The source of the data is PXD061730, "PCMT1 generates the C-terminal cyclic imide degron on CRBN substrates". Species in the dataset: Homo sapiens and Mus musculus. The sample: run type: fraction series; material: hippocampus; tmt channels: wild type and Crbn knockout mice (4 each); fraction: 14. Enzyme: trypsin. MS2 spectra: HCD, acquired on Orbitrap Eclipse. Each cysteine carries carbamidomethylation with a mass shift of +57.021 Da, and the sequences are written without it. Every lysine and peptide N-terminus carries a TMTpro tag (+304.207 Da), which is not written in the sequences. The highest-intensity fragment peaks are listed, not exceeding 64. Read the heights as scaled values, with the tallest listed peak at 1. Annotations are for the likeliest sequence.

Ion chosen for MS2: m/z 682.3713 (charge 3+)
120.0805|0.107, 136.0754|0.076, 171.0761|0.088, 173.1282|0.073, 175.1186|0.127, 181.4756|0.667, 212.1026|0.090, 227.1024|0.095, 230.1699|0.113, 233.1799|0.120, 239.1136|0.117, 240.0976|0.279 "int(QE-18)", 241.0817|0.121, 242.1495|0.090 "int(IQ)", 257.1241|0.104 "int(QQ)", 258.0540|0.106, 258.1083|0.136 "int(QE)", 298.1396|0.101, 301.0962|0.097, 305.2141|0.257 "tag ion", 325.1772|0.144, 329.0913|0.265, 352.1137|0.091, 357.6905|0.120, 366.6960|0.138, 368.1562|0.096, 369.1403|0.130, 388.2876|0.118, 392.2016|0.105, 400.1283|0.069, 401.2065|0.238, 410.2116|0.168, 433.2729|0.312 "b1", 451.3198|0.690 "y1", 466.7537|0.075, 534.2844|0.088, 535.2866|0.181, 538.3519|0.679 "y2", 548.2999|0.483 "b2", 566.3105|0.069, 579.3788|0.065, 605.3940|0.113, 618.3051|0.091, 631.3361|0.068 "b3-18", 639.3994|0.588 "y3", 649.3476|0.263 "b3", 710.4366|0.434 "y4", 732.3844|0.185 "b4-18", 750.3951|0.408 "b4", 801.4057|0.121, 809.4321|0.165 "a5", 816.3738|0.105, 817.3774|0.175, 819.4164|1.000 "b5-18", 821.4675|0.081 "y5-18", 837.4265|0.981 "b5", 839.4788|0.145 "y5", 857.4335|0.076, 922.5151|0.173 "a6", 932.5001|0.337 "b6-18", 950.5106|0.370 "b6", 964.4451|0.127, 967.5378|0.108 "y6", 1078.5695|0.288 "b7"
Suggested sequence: QDTTSIQQEATSK (confident, 99%)
Modifications: only the fixed ones; Molecular formula: C73[13C]14H147N19[15N]4O32; Calculated monoisotopic mass: 2044.0934 Da; Precursor error: -0.6 ppm; Intensity explained: 63%; Bond coverage: 12 of 12; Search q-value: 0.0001; Source protein: CMP-sialic acid transporter (Slc35a1, Q61420); Residues whose order the peaks leave open: none